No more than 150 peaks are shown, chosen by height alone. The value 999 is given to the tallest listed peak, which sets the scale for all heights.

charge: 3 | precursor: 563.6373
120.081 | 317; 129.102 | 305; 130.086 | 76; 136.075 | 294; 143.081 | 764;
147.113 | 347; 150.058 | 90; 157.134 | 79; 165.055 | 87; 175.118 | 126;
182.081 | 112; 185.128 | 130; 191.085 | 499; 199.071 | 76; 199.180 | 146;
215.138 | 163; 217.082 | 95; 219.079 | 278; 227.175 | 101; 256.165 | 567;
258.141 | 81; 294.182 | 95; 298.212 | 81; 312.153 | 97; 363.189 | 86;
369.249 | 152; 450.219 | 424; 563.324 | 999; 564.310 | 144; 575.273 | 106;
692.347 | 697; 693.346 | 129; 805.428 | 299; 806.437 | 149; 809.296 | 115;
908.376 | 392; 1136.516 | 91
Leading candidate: AALILADSEIEISSEK, probability 99%
PTMs: none | Formula: C73H125N17O28 | Theoretical neutral mass: 1687.8880 Da | Precursor error: +1.2 ppm | Backbone bonds with an ion: 8 of 15 | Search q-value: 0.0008 | Protein match: Large ribosomal subunit protein P1A (RPP1A, P05318) | Residues: 10-25 | Protein's organism: Saccharomyces cerevisiae | Neutral mass: 1687.890 Da
Peak identities:
* 129.102 = y1-18
* 130.086 = y1-17
* 143.081 = b2
* 147.113 = y1
* 157.134 = AL-28 internal
* 185.128 = AL internal
* 199.071 = SE-18 internal
* 199.180 = LI-28 internal
* 217.082 = SE internal
* 227.175 = LI internal
* 256.165 = b3
* 258.141 = y2-18
* 298.212 = ALI internal
* 363.189 = y3
* 369.249 = b4
* 450.219 = y4
* 692.347 = y6
* 693.346 = y6 iso1
* 805.428 = y7
* 806.437 = y7 iso1

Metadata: This one is from Saccharomyces cerevisiae. The peptides result from digestion with trypsin. Instrument and fragmentation method: Q Exactive, HCD.